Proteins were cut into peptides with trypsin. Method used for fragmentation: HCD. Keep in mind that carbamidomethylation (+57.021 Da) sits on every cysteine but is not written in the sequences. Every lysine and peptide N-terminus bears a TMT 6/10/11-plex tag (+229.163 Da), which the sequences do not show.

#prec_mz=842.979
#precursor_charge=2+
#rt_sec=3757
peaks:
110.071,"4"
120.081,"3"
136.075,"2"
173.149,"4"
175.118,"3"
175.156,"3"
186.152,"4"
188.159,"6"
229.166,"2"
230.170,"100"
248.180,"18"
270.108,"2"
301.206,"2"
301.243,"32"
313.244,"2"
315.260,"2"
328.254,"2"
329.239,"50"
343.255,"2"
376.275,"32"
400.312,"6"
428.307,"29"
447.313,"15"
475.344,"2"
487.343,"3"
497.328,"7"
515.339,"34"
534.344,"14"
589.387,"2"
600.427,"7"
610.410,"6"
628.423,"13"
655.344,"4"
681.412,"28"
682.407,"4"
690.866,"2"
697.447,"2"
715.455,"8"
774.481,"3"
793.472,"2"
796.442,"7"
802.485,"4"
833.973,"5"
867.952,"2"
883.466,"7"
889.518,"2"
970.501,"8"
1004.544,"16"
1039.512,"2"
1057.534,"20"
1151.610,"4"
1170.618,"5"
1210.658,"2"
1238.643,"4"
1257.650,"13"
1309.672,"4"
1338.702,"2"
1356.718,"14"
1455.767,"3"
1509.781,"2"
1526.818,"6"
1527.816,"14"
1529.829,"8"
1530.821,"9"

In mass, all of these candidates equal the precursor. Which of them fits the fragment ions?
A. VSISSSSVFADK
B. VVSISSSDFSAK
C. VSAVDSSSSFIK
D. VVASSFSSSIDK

It is B, VVSISSSDFSAK. How many b and y ions match? 4 for A, 22 for B, 4 for C and 6 for D.

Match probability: 0.99
Assignments: 376.275 (y1 +K) | 447.313 (y2 +A) | 534.344 (y3 +S) | 681.412 (y4 +F) | 796.442 (y5 +D) | 883.466 (y6 +S) | 970.501 (y7 +S) | 1057.534 (y8 +S) | 1170.618 (y9 +I) | 1257.650 (y10 +S) | 1356.718 (y11 +V) | 329.239 (b1 +V) | 428.307 (b2 +V) | 515.339 (b3 +S) | 628.423 (b4 +I) | 715.455 (b5 +S) | 802.485 (b6 +S) | 889.518 (b7 +S) | 1004.544 (b8 +D) | 1151.610 (b9 +F) | 1238.643 (b10 +S) | 1309.672 (b11 +A) | 1338.702 (y11-H2O) | 497.328 (b3-H2O) | 610.410 (b4-H2O) | 697.447 (b5-H2O) | 301.243 (a1) | 400.312 (a2) | 487.343 (a3) | 600.427 (a4) | 833.973 (prec-H2O²⁺) | 120.081 (imm. F) | 230.170 (whole tag)